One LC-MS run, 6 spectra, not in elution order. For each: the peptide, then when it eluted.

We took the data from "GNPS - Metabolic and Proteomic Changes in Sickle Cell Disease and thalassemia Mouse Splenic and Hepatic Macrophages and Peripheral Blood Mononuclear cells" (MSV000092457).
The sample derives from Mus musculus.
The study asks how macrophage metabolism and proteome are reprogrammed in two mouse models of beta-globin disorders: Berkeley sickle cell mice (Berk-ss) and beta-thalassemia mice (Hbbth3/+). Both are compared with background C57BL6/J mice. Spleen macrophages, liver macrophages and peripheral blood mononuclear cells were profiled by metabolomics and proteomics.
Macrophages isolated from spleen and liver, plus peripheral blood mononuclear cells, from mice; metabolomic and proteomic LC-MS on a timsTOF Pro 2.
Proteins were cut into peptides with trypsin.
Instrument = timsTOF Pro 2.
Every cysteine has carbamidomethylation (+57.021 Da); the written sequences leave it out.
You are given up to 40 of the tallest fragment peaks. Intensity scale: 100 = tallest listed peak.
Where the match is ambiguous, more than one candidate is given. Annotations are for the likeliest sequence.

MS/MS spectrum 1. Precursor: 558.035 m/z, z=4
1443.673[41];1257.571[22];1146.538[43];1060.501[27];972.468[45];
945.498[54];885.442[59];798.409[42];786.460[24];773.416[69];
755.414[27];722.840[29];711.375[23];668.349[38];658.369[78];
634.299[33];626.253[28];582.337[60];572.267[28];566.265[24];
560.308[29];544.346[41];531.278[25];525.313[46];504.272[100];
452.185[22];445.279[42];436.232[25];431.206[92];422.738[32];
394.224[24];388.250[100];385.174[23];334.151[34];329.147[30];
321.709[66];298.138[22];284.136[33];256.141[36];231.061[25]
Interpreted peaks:
| m/z | ion |
|---|---|
| 298.138 | int. PAE |
| 385.174 | int. PAES |
| 388.250 | y4+ |
| 394.224 | b3-H2O+ |
| 431.206 | int. PWF |
| 525.313 | y5+ |
| 582.337 | y6+ |
| 658.369 | b5+ |
| 711.375 | y7+ |
| 786.460 | b6+ |
| 798.409 | y8+ |
| 885.442 | y9+ |
| 972.468 | y10+ |
| 1146.538 | y12+ |
| 1257.571 | y13-H2O+ |
| 1443.673 | y15+ |
Proposed peptide: KPWFVKPAESSSSSEGHGALK, probability 99%
Apparently also in the isolation window: GIATNDVGIQK, charge 2, m/z 558.31; its peaks: y4+ 445.279, y5+ 544.346, b6+ 572.267, y7+ 773.416, y9+ 945.498
Elution time: 15.4 minutes

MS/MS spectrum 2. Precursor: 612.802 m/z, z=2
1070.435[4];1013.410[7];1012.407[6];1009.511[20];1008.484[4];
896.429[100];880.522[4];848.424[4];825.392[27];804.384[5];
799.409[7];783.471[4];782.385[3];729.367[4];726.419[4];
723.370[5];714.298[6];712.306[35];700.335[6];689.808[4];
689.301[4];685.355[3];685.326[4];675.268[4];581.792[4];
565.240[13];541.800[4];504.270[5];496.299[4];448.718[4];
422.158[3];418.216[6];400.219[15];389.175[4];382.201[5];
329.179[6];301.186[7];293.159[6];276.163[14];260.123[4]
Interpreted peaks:
| m/z | ion |
|---|---|
| 276.163 | y2+ |
| 301.186 | a3+ |
| 329.179 | b3+ |
| 400.219 | b4+ |
| 448.718 | y7++ |
| 565.240 | y4+ |
| 712.306 | y5+ |
| 825.392 | y6+ |
| 896.429 | y7+ |
| 1009.511 | y8+ |
Proposed peptide: NTIAIFCETR, probability 99%
Elution time: 26.6 minutes

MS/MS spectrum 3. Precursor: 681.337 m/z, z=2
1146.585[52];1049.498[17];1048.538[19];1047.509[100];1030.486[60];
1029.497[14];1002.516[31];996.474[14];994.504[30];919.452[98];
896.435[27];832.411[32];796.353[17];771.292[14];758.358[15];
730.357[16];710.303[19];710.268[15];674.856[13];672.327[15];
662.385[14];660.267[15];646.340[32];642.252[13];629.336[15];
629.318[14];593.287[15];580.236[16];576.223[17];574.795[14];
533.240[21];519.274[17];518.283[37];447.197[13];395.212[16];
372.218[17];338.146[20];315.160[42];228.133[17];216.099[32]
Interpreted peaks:
| m/z | ion |
|---|---|
| 216.099 | b2+ |
| 228.133 | int. QV |
| 315.160 | b3+ |
| 372.218 | y3-NH3+ |
| 518.283 | y4+ |
| 629.318 | y5-NH3+ |
| 646.340 | y5+ |
| 672.327 | parent-H2O++ |
| 832.411 | y6+ |
| 919.452 | y7+ |
| 1029.497 | y8-H2O+ |
| 1030.486 | y8-NH3+ |
| 1047.509 | y8+ |
| 1146.585 | y9+ |
Proposed peptide: SQVQSWQEELK, probability 99%
Elution time: 23.1 minutes

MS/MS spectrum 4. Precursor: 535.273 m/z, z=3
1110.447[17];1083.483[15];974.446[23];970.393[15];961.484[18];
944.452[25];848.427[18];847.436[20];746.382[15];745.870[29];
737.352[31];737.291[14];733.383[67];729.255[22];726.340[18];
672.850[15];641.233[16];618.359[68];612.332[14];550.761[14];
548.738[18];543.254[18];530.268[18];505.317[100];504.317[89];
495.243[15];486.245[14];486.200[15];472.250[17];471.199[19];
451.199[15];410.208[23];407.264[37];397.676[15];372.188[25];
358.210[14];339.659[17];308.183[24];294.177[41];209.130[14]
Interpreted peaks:
| m/z | ion |
|---|---|
| 294.177 | y2+ |
| 358.210 | int. PLF |
| 407.264 | y3+ |
| 504.317 | y4+ |
| 530.268 | int. KSQW |
| 550.761 | b9++ |
| 618.359 | y5+ |
| 733.383 | y6+ |
| 737.352 | y12-NH3++ |
| 745.870 | y12++ |
| 847.436 | y7+ |
| 944.452 | y8-NH3+ |
| 961.484 | y8+ |
| 1083.483 | b9-NH3+ |
Proposed peptide: LKSQWNNDNPLFK, probability 99%
Elution time: 24.2 minutes

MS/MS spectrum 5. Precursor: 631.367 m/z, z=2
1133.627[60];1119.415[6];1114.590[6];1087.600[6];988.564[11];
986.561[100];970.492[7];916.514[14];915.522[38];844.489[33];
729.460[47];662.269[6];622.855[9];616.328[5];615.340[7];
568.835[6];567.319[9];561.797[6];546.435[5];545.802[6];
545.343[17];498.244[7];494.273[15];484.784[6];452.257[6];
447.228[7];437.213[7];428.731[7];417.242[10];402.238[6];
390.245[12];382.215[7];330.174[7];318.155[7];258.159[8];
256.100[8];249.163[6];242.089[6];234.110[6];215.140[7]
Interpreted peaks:
| m/z | ion |
|---|---|
| 258.159 | b2-H2O+ |
| 417.242 | y3+ |
| 484.784 | y9-H2O++ |
| 545.343 | y4+ |
| 567.319 | y10++ |
| 622.855 | parent-NH3++ |
| 729.460 | y6+ |
| 844.489 | y7+ |
| 915.522 | y8+ |
| 986.561 | y9+ |
| 1087.600 | b10+ |
| 1133.627 | y10+ |
Proposed peptide: KFAADAIKLER, probability 99%
Elution time: 17.5 minutes

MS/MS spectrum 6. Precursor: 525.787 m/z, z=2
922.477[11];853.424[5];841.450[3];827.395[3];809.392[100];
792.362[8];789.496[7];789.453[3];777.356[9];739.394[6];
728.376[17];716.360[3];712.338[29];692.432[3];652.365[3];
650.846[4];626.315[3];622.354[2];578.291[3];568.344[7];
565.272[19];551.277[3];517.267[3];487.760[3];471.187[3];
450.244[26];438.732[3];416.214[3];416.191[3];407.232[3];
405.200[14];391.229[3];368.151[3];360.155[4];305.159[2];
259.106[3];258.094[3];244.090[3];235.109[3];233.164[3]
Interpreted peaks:
| m/z | ion |
|---|---|
| 244.090 | int. DQ |
| 305.159 | y2-NH3+ |
| 360.155 | int. PFD |
| 405.200 | y6++ |
| 438.732 | b7++ |
| 450.244 | y3+ |
| 565.272 | y4+ |
| 712.338 | y5+ |
| 792.362 | y6-NH3+ |
| 809.392 | y6+ |
| 922.477 | y7+ |
Proposed peptide: KLPFDQFR, probability 99%
Elution time: 24.0 minutes